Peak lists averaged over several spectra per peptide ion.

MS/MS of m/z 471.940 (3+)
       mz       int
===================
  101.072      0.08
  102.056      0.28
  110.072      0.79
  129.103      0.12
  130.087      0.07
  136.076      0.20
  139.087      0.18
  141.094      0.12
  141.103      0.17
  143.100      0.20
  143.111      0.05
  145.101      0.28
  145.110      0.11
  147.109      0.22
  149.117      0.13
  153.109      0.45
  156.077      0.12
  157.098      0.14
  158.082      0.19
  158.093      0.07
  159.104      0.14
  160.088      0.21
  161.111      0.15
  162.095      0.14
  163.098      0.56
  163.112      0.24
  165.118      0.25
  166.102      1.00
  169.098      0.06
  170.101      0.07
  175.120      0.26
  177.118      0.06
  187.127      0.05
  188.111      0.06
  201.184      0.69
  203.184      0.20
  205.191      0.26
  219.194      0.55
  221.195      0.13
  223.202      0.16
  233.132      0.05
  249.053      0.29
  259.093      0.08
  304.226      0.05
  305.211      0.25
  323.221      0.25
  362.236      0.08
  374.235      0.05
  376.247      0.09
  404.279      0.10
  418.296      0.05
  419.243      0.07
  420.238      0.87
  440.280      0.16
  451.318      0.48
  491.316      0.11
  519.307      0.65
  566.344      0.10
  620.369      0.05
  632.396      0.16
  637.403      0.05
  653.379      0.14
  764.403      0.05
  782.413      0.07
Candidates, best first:
1. [iTRAQ8plex]-DVIESDK[iTRAQ8plex] 99%
Theoretical neutral mass: 1412.7972 Da | Bonds covered: 6 of 6 | Species: Escherichia coli | Residues whose order the peaks leave open: none
Peak labels:
m/z 102.056: E immonium
m/z 305.211: tag ion
m/z 420.238: b1
m/z 451.318: y1
m/z 491.316: a2
m/z 519.307: b2
m/z 566.344: y2
m/z 632.396: b3
m/z 653.379: y3
m/z 764.403: y4-H2O
m/z 782.413: y4

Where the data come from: The sample is from Escherichia coli. The technique used to fragment the peptides was HCD.